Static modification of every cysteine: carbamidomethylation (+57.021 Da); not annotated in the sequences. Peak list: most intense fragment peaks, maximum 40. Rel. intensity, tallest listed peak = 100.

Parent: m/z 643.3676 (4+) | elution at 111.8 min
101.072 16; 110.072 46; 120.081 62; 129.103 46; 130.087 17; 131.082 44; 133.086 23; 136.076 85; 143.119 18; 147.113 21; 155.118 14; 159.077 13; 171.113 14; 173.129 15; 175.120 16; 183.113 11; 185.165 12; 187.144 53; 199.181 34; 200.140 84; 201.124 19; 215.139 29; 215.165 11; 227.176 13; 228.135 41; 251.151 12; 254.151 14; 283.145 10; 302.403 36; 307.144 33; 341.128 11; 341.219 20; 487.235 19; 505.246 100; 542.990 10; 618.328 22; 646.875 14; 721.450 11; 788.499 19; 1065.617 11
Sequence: NIILM(+15.99)SLLHLGALYGITLIPTCK
How sure: 90%
Chemical formula: C118H200N28O31S2
Error: +1.4 ppm
Intensity explained: 70%
Assigned peaks: immonium H 110.072, y(1)-H2O 129.103, y(1)-NH3 130.087, immonium Y 136.076, internal-LG-CO 143.119, y(1) 147.113, internal-LG 171.113, internal-SL-CO 173.129, internal-SL-H2O 183.113, internal-IT-CO 187.144, internal-II-CO 199.181, a(2) 200.140, internal-SL 201.124, internal-IT 215.139, internal-II 227.176, b(2) 228.135, internal-LH 251.151, y(2) 307.144, b(3) 341.219, y(4)-H2O 487.235, y(4) 505.246, y(5) 618.328, b(12)++ 646.875

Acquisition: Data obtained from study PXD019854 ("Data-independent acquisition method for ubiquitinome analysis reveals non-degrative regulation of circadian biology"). The origin of the sample is Homo sapiens. Sample details: strain: U2OS; material: cells; treatment: MG132 (proteasome inhibitor); dose: 10 µM; time: 4 h; medium: DMEM with 10% fetal bovine serum; extract: diGly (K-ε-GG) antibody enrichment; fraction: pool P2. The digesting enzyme was trypsin. Precursors were fragmented using HCD; instrument: Q Exactive.